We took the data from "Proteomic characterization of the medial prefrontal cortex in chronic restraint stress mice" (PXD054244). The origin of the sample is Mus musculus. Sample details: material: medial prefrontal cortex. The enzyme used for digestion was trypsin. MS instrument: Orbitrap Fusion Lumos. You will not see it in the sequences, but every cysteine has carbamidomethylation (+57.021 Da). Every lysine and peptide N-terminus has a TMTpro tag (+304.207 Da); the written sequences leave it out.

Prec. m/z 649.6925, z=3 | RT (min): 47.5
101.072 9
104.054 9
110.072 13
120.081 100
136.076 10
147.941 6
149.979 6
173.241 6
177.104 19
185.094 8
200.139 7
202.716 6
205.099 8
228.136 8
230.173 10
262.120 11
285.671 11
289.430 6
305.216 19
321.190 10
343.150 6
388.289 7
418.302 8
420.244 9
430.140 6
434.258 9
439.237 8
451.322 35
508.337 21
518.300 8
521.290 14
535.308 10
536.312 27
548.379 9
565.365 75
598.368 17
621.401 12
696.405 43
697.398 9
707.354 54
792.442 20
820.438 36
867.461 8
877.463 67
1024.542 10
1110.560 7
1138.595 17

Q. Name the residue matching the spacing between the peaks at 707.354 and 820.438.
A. With a residue mass of 113.084, leucine or isoleucine (L/I) matches the gap of 113.084.

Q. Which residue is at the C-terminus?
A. That is lysine (K).

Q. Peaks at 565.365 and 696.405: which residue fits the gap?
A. The residue matching the gap of 131.040 is methionine (M), residue mass 131.040.

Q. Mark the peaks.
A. 451.32 (y1), 565.37 (y3), 696.41 (y4), 521.29 (b2), 707.35 (b4), 820.44 (b5), 877.46 (b6), 792.44 (a5), 177.10 (internal GF-CO), 200.14 (internal NI-CO), 205.10 (internal GF), 228.14 (internal NI), 262.12 (internal FN), 104.05 (M immonium), 120.08 (F immonium), 305.22 (cleaved tag)

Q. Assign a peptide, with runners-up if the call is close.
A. TDEGLGFNIMGGK
Probability correct: 99%
Other candidates: nothing close

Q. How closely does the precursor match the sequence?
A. Calculated m/z 649.6882 implies an error of +6.6 ppm.

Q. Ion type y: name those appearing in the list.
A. y1, y3 and y4.

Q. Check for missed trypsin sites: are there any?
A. Missed cleavages: none.

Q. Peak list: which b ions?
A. b2, b4, b5 and b6.